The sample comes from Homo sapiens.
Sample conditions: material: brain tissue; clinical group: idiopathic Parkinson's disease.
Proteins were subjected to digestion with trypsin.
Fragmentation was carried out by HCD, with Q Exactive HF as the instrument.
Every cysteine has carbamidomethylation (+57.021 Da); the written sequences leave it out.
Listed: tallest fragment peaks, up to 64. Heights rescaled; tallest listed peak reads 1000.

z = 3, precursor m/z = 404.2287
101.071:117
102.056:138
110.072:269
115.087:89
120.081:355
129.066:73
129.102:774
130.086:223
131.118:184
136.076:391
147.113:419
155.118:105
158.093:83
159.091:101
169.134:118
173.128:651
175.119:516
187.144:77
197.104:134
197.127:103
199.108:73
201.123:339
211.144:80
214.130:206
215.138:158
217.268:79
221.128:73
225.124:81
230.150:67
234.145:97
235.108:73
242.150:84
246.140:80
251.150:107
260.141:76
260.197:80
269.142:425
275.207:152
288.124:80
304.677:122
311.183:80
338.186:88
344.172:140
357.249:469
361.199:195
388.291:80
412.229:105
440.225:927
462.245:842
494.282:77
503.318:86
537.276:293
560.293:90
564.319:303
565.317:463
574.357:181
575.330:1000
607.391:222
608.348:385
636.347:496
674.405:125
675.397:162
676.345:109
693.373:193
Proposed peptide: HLNPGLQLYR
Certainty: 0.65
Other possibilities: none of these (0.35)
Observed mass: 1209.664 Da
Ions assigned: b4+ 462.245 | y1+ 175.119 | imm. Y 136.076 | imm. H 110.072 | imm. Q 101.071 | b2+ 251.150 | y2+ 338.186 | y1-NH3+ 158.093 | b5++ 260.141